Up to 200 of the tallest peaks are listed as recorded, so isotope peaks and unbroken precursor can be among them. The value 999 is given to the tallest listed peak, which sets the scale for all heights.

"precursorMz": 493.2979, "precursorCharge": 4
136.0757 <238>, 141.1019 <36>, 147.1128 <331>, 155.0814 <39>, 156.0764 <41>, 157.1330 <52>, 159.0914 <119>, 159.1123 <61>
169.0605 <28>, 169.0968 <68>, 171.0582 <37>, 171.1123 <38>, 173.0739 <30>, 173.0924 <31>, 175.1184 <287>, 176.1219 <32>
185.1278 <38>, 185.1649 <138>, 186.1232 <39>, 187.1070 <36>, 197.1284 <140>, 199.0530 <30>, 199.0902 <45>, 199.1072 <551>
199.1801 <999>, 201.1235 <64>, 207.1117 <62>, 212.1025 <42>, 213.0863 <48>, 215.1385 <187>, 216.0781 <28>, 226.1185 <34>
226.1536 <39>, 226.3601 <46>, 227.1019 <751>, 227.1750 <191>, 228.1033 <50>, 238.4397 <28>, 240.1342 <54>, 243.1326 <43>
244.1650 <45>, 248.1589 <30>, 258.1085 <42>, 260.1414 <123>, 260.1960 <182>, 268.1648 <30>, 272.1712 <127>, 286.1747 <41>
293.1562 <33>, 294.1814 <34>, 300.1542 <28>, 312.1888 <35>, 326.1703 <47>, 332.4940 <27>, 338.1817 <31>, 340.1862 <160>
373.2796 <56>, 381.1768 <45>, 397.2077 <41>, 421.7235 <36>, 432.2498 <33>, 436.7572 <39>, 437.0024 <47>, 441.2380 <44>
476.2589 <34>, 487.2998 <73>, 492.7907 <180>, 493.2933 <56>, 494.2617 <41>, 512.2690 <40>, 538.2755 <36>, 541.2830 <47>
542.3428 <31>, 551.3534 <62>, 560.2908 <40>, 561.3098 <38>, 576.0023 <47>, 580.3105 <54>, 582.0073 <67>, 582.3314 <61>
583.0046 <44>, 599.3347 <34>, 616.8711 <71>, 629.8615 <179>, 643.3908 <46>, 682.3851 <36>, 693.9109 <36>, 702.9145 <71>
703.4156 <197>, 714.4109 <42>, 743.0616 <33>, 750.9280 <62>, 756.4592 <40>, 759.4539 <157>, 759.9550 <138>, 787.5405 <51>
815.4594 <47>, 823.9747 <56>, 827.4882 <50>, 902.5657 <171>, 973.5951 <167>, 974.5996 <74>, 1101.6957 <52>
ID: IIPEITAMKADASKKLLK
Assignment confidence: confident
Could also be: none close
Formula: C89H160N22O25S
Precursor error: -1.1 ppm
Share of listed intensity explained: 38%
Bonds covered: 12 of 17
Fragment ions: 147.1128 y1, 260.1960 y2, 373.2796 y3, 787.5405 y7, 902.5657 y8, 973.5951 y9, 487.2998 y9^2, 1101.6957 y10, 551.3534 y10^2, 616.8711 y11^2, 702.9145 y13^2, 759.4539 y14^2, 823.9747 y15^2, 582.0073 y16^3, 436.7572 y16^4, 227.1750 b2, 542.3428 y10-H2O^2, 643.3908 y12-H2O^2, 693.9109 y13-H2O^2, 815.4594 y15-NH3^2, 199.1801 a2, 493.2933 precursor^4, 258.1085 int. ADA, 268.1648 int. ITA-H2O, 286.1747 int. ITA, 340.1862 int. IPE, 512.2690 int. PEITA, 759.9550 y14^2 iso1, 974.5996 y9 iso1

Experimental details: The origin of the sample is Homo sapiens. Recorded for this sample: clinical group: rheumatoid arthritis; material: CD14+ monocytes; method: LC-MS/MS Q Exactive. The proteins underwent trypsin digestion. Tandem mass spectra were obtained by HCD.